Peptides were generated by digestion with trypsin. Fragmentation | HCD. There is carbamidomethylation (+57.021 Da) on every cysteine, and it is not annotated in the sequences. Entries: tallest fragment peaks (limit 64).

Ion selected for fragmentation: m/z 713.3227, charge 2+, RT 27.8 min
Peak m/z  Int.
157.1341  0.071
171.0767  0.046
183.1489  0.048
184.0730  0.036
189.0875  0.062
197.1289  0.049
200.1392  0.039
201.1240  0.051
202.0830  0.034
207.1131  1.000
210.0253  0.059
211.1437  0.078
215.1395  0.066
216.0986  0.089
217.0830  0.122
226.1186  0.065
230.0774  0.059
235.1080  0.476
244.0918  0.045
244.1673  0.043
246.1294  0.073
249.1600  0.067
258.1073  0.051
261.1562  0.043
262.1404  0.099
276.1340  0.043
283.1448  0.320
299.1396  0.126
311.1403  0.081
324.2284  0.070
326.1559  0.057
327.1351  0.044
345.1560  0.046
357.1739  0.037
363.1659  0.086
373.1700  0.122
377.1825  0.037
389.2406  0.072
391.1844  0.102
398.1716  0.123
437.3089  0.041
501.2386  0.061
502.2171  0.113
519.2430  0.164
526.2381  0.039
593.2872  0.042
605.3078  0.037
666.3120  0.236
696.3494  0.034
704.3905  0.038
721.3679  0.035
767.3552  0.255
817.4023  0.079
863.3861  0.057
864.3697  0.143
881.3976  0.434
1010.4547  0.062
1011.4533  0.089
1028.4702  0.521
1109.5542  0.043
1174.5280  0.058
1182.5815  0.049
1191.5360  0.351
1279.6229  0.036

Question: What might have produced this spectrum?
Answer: AYYFNTFQEDK
ID confidence: high, 99%
Also possible: none found

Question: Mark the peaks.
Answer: 262.1404 -> y2; 391.1844 -> y3; 519.2430 -> y4; 666.3120 -> y5; 767.3552 -> y6; 881.3976 -> y7; 1028.4702 -> y8; 1191.5360 -> y9; 235.1080 -> b2; 398.1716 -> b3; 373.1700 -> y3-H2O; 502.2171 -> y4-NH3; 863.3861 -> y7-H2O; 864.3697 -> y7-NH3; 1010.4547 -> y8-H2O; 1011.4533 -> y8-NH3; 207.1131 -> a2; 216.0986 -> internal NT; 258.1073 -> internal QE; 276.1340 -> internal FQ; 283.1448 -> internal YF-CO; 299.1396 -> internal YY-CO; 311.1403 -> internal YF; 327.1351 -> internal YY; 345.1560 -> internal FNT-H2O; 363.1659 -> internal FNT; 377.1825 -> internal TFQ

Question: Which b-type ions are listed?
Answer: b2 and b3.